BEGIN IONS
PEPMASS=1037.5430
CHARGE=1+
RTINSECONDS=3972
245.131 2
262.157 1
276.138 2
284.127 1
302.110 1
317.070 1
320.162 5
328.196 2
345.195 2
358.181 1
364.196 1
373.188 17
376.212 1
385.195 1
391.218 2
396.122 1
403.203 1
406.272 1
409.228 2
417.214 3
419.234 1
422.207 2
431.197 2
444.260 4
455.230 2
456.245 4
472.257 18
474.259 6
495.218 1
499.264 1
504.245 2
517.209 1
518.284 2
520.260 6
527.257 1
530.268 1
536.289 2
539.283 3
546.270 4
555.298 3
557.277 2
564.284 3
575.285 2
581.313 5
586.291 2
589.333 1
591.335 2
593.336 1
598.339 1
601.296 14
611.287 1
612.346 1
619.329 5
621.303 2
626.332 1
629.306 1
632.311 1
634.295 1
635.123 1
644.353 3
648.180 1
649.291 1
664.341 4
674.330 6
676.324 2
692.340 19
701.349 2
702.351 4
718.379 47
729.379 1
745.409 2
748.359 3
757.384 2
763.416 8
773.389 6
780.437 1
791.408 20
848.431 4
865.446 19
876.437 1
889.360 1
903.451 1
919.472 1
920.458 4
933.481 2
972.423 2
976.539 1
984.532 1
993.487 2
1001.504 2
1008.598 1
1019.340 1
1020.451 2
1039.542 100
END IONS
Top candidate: TAFPFQVEV
Confidence in the match: high
Intensity explained: 51%
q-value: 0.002
Species: Homo sapiens
Order not shown by the fragments: T1-A2
Marked peaks:
mz,ion
718.379,y6
791.408,b7
865.446,y7
692.340,b6
472.257,internal PFQV
373.188,internal PFQ
601.296,internal PFQVE
763.416,a7
773.389,b7-18
520.260,internal FPFQ
474.259,y4
674.330,b6-18
320.162,b3
664.341,a6
848.431,y7-17
546.270,b5-18
920.458,b8
456.245,y4-18
564.284,b5
417.214,b4
504.245,internal FQVE
701.349,y6-17
536.289,a5
919.472,y8-17

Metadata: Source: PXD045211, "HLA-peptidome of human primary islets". Taxonomy: Homo sapiens. Sample conditions: material: pancreatic islets; clinical group: non-diabetic donor; treatment: none (untreated); extract: HLA class I-bound peptides (W6/32 immunoprecipitation). The peptides were analyzed without enzymatic digestion. What were the spectra measured on? timsTOF SCP.